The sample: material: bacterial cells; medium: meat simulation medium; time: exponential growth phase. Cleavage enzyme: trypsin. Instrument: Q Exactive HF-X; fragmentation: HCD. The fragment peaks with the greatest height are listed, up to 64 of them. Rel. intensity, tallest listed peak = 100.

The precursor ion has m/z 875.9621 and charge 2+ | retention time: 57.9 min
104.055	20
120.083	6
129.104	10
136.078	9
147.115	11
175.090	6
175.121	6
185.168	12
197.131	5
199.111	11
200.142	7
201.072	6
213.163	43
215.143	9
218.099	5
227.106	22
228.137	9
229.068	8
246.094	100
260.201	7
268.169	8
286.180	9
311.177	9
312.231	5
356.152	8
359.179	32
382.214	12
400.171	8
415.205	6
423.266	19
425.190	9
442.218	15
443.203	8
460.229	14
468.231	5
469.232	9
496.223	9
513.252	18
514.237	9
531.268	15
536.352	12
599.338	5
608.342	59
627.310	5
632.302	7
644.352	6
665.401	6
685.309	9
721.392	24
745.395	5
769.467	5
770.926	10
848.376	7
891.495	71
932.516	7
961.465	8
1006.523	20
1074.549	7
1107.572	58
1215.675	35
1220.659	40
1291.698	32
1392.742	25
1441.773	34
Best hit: MNLTAITDPEEIYLK, 99%
Molecular formula: C78H127N17O26S; Mass error: +13.6 ppm; Share of listed intensity explained: 65%; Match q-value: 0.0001; Protein match: Ribosomal RNA small subunit methyltransferase G (rsmG, A0A1D2KFJ5); Location: 39-53; Precursor neutral mass: 1749.910 Da; Order not shown by the fragments: M1-N2, P9-E10
Peak annotations:
104.055	20 = immonium M
120.083	6 = n/a
129.104	10 = y1-H2O
136.078	9 = immonium Y
147.115	11 = y1
175.090	6 = n/a
175.121	6 = n/a
185.168	12 = n/a
197.131	5 = int LT-H2O
199.111	11 = int PE-CO
200.142	7 = int NL-CO
201.072	6 = n/a
213.163	43 = n/a
215.143	9 = int LT
218.099	5 = a2
227.106	22 = int PE
228.137	9 = int NL
229.068	8 = b2-NH3
246.094	100 = b2
260.201	7 = y2
268.169	8 = int LTA-H2O
286.180	9 = int LTA
311.177	9 = n/a
312.231	5 = n/a
356.152	8 = int PEE
359.179	32 = b3
382.214	12 = n/a
400.171	8 = n/a
415.205	6 = n/a
423.266	19 = y3
425.190	9 = n/a
442.218	15 = b4-H2O
443.203	8 = b4-NH3
460.229	14 = b4
468.231	5 = n/a
469.232	9 = int PEEI
496.223	9 = n/a
513.252	18 = b5-H2O
514.237	9 = b5-NH3
531.268	15 = b5
536.352	12 = y4
599.338	5 = n/a
608.342	59 = n/a
627.310	5 = n/a
632.302	7 = int PEEIY
644.352	6 = b6
665.401	6 = y5
685.309	9 = n/a
721.392	24 = n/a
745.395	5 = b7
769.467	5 = n/a
770.926	10 = n/a
848.376	7 = n/a
891.495	71 = y7
932.516	7 = n/a
961.465	8 = n/a
1006.523	20 = y8
1074.549	7 = n/a
1107.572	58 = y9
1215.675	35 = n/a
1220.659	40 = y10
1291.698	32 = y11
1392.742	25 = y12
1441.773	34 = n/a